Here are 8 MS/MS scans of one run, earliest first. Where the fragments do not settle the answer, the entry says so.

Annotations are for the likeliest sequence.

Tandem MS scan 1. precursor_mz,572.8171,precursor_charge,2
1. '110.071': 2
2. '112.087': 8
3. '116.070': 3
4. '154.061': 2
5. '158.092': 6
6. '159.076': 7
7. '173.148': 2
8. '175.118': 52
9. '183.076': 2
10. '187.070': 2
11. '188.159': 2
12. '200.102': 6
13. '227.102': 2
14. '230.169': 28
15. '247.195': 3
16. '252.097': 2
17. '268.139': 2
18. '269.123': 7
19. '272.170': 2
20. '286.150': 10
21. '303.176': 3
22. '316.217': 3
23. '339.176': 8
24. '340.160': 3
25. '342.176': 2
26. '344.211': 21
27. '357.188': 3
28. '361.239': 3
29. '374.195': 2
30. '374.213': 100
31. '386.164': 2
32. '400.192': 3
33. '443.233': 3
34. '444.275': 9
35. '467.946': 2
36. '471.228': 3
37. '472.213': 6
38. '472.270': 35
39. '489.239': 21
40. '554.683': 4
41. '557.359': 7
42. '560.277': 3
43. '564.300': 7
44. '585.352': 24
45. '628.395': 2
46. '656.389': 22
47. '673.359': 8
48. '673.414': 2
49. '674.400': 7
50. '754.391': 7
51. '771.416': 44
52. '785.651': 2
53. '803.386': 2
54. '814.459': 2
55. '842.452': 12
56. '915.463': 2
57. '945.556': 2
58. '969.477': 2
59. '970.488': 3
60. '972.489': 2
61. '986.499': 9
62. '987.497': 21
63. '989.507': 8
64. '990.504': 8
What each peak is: 112.087 is imm(R-NH3) | 158.092 is y1-NH3 | 159.076 is internal AN[+0.9840]-CO | 175.118 is y1 | 187.070 is internal AN[+0.9840] | 200.102 is internal AQ | 230.169 is cleaved tag | 286.150 is y2-NH3 | 303.176 is y2 | 316.217 is a1 | 344.211 is b1 | 357.188 is y3-NH3 | 374.213 is y3 | 386.164 is internal AN[+0.9840]AQ | 444.275 is a2 | 471.228 is y4-H2O | 472.213 is y4-NH3 | 472.270 is b2 | 489.239 is y4 | 557.359 is a3 | 560.277 is y5 | 564.300 is p-NH3 2+ | 585.352 is b3 | 628.395 is a4 | 656.389 is b4 | 673.359 is y6 | 754.391 is b5-NH3 | 771.416 is b5 | 814.459 is a6 | 842.452 is b6
Call: [+229.1629]-NQLAN[+0.9840]AQR
Confidence: high, 99%
Close rivals: none in contention

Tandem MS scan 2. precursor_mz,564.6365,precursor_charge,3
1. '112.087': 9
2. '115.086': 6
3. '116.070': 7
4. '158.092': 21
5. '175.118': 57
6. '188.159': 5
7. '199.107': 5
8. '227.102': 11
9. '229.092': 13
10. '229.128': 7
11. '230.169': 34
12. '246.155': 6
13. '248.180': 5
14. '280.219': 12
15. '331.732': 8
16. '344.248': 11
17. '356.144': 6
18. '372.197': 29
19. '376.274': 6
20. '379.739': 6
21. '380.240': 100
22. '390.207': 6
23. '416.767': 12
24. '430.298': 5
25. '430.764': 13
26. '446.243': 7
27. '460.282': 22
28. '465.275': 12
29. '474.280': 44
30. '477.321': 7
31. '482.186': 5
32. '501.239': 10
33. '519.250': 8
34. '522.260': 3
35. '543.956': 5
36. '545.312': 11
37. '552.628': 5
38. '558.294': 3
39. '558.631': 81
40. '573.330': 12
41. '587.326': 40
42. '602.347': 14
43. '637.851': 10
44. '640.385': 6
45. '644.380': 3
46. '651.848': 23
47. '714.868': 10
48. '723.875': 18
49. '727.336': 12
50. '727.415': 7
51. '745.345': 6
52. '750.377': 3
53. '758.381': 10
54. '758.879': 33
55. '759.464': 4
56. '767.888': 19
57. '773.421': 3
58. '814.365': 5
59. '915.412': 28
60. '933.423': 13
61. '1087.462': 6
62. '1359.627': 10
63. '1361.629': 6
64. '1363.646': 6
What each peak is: nothing assigned
Call: not identified

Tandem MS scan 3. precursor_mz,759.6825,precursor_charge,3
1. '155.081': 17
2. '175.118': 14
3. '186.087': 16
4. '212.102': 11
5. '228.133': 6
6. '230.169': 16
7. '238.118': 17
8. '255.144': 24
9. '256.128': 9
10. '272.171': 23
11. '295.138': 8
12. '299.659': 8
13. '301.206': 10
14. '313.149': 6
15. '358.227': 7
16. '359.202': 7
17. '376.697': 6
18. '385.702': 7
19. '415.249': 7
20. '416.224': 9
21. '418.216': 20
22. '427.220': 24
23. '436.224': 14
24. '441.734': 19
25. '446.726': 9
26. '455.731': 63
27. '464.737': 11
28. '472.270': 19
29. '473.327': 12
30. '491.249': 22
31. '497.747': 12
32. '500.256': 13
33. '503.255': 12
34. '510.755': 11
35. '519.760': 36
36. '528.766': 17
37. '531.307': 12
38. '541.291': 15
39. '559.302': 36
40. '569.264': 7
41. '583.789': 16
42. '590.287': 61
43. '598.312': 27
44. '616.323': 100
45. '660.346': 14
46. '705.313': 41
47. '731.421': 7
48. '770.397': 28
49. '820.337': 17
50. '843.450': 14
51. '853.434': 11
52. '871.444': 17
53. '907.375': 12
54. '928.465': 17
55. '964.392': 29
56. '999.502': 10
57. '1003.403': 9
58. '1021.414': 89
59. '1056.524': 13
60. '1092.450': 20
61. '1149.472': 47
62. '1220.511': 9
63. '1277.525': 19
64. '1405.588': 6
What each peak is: 155.081 is internal GP | 175.118 is y1 | 186.087 is internal GAG | 212.102 is internal GPG | 230.169 is cleaved tag | 238.118 is internal PGT-H2O | 255.144 is y2-NH3 | 256.128 is internal PGT | 272.171 is y2 | 301.206 is b1 | 313.149 is internal GPGT | 358.227 is b2 | 359.202 is y3 | 415.249 is b3 | 416.224 is y4 | 472.270 is b4 | 503.255 is y5 | 531.307 is a5 | 541.291 is b5-H2O | 559.302 is b5 | 590.287 is y6 | 598.312 is b6-H2O | 616.323 is b6 | 705.313 is y7 | 770.397 is b8 | 820.337 is y8 | 843.450 is a9 | 853.434 is b9-H2O | 871.444 is b9 | 907.375 is y9 | 928.465 is b10 | 964.392 is y10 | 999.502 is b11 | 1003.403 is y11-H2O | 1021.414 is y11 | 1056.524 is b12 | 1092.450 is y12 | 1149.472 is y13 | 1220.511 is y14 | 1277.525 is y15 | 1405.588 is y17
Call: [+229.1629]-AGGGSGPGTGAGAGAGGSDDSSGSPR with an M+1 precursor
Confidence: high, 99%
Close rivals: none in contention

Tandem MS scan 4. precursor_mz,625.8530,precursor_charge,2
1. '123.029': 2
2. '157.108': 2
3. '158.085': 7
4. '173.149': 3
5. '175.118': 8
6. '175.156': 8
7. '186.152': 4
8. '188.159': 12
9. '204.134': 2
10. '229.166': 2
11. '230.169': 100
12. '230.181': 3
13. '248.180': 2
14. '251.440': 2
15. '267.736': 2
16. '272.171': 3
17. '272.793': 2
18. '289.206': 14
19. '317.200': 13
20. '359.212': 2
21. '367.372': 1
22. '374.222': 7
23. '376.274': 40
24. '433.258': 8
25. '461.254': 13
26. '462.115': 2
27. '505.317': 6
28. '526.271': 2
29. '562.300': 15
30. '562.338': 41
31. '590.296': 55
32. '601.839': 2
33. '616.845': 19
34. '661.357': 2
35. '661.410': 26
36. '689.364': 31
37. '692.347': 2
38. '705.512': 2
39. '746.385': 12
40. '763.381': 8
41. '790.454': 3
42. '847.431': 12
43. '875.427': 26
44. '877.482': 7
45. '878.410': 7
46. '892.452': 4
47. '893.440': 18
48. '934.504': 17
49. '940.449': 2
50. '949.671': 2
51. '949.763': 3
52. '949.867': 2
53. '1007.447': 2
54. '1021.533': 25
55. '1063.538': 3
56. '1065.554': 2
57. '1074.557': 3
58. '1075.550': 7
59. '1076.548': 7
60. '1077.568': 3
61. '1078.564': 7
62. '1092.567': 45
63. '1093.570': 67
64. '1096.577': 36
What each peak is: 230.169 is cleaved tag | 289.206 is a1 | 317.200 is b1 | 374.222 is b2 | 376.274 is y1 | 433.258 is a3 | 461.254 is b3 | 505.317 is y2 | 562.300 is a4 | 562.338 is y3 | 590.296 is b4 | 616.845 is p-H2O 2+ | 661.410 is y4 | 689.364 is b5 | 746.385 is b6 | 790.454 is y5 | 847.431 is a7 | 875.427 is b7 | 877.482 is y6 | 934.504 is y7
Call: [+229.1629]-SGSEVGQ[+0.9840]K[+229.1629]
Confidence: high, 99%
Close rivals: none in contention

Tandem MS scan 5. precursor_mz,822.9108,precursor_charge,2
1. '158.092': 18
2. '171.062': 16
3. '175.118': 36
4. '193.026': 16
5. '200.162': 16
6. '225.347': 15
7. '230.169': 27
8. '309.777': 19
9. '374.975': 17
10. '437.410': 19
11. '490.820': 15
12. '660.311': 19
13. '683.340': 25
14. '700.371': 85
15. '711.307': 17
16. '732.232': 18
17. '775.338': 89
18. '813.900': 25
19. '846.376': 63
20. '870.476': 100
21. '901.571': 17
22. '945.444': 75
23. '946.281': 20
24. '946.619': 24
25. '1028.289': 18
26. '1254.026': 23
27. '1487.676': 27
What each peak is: 158.092 is y1-NH3 | 175.118 is y1 | 230.169 is cleaved tag | 660.311 is b4 | 683.340 is y8-NH3 | 700.371 is y8 | 775.338 is b5 | 813.900 is p-H2O 2+ | 846.376 is b6 | 870.476 is y10 | 945.444 is b7
Call: [+229.1629]-N[+0.9840]NSNDAVPATAAGGR
Confidence: low, 55%
Close rivals: [+229.1629]-NNSN[+0.9840]DAVPATAAGGR [very low, 25%]; [+229.1629]-NN[+0.9840]SNDAVPATAAGGR [very low, 10%]
The site of the modification is ambiguous.

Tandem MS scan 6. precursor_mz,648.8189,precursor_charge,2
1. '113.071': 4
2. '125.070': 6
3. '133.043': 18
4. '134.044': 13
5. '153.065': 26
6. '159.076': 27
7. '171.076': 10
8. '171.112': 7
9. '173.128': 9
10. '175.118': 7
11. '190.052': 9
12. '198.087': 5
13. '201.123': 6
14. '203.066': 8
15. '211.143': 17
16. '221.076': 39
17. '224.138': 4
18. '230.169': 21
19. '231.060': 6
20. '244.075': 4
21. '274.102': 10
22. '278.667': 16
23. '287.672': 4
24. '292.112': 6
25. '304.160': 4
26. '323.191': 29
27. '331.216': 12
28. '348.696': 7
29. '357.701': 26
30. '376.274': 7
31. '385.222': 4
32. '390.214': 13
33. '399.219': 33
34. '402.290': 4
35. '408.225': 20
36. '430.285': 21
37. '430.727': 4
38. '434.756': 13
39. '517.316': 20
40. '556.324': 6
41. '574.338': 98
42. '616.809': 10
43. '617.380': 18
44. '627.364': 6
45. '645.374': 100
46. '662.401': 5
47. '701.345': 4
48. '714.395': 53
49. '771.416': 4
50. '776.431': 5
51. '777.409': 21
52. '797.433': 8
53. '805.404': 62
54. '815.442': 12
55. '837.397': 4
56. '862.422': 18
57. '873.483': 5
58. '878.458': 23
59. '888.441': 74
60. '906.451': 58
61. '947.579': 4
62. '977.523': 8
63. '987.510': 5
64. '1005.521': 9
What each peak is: 133.043 is imm(C(cam)) | 134.044 is y1 | 159.076 is internal AS | 171.112 is internal VA | 173.128 is internal TV-CO | 201.123 is internal TV | 203.066 is y2-H2O | 221.076 is y2 | 230.169 is cleaved tag | 274.102 is y3-H2O | 292.112 is y3 | 331.216 is b1 | 402.290 is a2 | 430.285 is b2 | 517.316 is b3 | 556.324 is b4-H2O | 574.338 is b4 | 617.380 is a5 | 627.364 is b5-H2O | 645.374 is b5 | 777.409 is a6 | 805.404 is b6 | 878.458 is a7 | 888.441 is b7-H2O | 906.451 is b7 | 977.523 is a8 | 987.510 is b8-H2O | 1005.521 is b8
Call: [+229.1629]-TVSGAC[+57.0215]TVASD
Confidence: high, 99%
Close rivals: none in contention

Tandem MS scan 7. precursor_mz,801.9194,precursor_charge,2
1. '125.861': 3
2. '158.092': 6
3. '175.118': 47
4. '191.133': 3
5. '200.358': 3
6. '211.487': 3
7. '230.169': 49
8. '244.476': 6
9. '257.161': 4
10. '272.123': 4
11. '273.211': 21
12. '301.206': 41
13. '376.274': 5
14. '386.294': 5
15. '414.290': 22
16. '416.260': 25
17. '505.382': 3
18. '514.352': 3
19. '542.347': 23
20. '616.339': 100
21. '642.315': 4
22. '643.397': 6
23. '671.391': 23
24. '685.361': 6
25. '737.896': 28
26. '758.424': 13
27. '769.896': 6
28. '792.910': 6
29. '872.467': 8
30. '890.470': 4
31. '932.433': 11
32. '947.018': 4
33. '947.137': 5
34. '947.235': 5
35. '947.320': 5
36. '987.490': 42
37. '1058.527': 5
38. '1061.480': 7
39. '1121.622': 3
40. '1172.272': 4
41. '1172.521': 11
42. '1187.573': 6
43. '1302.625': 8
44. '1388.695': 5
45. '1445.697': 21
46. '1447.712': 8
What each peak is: 158.092 is y1-NH3 | 175.118 is y1 | 230.169 is cleaved tag | 257.161 is y2-NH3 | 272.123 is internal AEA | 273.211 is a1 | 301.206 is b1 | 386.294 is a2 | 414.290 is b2 | 416.260 is y4 | 514.352 is a3 | 542.347 is b3 | 616.339 is y6 | 643.397 is a4 | 671.391 is b4 | 758.424 is b5 | 792.910 is p-H2O 2+ | 872.467 is b7 | 932.433 is y10 | 987.490 is b8 | 1058.527 is b9 | 1061.480 is y11 | 1172.521 is y12-NH3 | 1187.573 is b10 | 1302.625 is y13
Call: [+229.1629]-ALQESGGN[+0.9840]AEAAVR
Confidence: high, 99%
Close rivals: none in contention

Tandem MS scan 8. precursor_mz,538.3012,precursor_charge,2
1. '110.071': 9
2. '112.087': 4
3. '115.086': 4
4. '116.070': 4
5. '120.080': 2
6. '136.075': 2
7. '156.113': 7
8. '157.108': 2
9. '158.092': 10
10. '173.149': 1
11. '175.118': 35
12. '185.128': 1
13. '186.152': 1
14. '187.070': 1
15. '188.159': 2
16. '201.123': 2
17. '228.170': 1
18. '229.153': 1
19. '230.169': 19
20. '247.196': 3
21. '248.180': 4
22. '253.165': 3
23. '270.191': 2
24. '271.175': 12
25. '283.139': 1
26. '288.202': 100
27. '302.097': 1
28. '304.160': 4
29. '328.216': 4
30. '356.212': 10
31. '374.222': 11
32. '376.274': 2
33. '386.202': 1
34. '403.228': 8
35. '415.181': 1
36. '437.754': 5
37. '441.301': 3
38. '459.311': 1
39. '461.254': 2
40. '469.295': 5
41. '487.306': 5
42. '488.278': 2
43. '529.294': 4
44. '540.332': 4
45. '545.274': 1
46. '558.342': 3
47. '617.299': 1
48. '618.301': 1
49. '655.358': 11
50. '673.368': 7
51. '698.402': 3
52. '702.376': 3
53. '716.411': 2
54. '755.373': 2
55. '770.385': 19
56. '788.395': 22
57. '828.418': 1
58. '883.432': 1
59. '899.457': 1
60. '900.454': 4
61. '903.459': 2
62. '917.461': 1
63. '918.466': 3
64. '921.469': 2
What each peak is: 112.087 is imm(R-NH3) | 157.108 is y1-H2O | 158.092 is y1-NH3 | 175.118 is y1 | 187.070 is internal AD | 230.169 is cleaved tag | 270.191 is y2-H2O | 271.175 is y2-NH3 | 288.202 is y2 | 302.097 is internal ADD | 386.202 is y3-NH3 | 403.228 is y3 | 415.181 is internal ADDL | 459.311 is a2 | 469.295 is b2-H2O | 487.306 is b2 | 529.294 is p-H2O 2+ | 540.332 is b3-H2O | 558.342 is b3 | 655.358 is b4-H2O | 673.368 is b4 | 770.385 is b5-H2O | 788.395 is b5
Call: [+229.1629]-KEADDLR
Confidence: very low, 25%
Close rivals: EK[+229.1629]ADDLR [very low, 20%]; K[+229.1629]EADDLR [very low, 10%]; anything else [low, 45%]

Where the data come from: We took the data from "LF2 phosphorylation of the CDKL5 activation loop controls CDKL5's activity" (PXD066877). The sample under study is from Chlamydomonas reinhardtii. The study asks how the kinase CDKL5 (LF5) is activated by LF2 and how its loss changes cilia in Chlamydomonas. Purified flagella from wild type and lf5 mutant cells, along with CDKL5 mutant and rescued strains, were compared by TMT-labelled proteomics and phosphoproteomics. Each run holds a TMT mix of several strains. Protease: trypsin. The fragmentation method was HCD.